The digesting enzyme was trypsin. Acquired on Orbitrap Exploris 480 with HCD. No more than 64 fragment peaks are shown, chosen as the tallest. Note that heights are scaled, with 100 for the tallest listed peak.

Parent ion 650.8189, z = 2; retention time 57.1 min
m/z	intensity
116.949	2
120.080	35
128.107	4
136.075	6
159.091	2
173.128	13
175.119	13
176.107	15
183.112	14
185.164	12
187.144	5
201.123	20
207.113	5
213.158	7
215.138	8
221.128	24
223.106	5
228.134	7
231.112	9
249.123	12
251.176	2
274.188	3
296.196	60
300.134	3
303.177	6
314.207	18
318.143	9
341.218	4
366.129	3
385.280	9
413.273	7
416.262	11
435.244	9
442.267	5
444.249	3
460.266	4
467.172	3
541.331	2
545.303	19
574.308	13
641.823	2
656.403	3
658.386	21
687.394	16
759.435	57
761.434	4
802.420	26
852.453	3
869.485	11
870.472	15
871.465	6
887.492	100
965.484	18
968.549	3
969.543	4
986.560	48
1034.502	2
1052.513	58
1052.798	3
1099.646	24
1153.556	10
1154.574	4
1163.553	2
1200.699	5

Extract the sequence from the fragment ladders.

Precursor neutral mass is 1299.623 Da (m/z 650.8189, charge state 2+).

y ladder, read from the C-terminal end, beginning with water plus a proton (19.018):
y1 175.119: +156.101 = R
y2 274.188: +99.069 = V
y3 460.266: +186.078 = W
y4 574.308: +114.042 = N
y5 687.394: +113.086 = L/I
y6 802.420: +115.026 = D
y7 965.484: +163.064 = Y
y8 1052.513: +87.029 = S
y9 1153.556: +101.043 = T
Between the last y ion and the whole peptide (MH+): 147.07 = F

Sequence matched: FTSYDINWVR (theoretical mass 1299.625 Da). These steps cannot tell L from I.

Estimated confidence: 99%
Fragment matches: 120.080: immonium F, 136.075: immonium Y, 159.091: immonium W, 175.119: y_1, 221.128: a_2, 231.112: b_2-H2O, 249.123: b_2, 274.188: y_2, 318.143: b_3-H2O, 366.129: int SYD, 460.266: y_3, 574.308: y_4, 687.394: y_5, 802.420: y_6, 965.484: y_7, 1034.502: y_8-H2O, 1052.513: y_8, 1153.556: y_9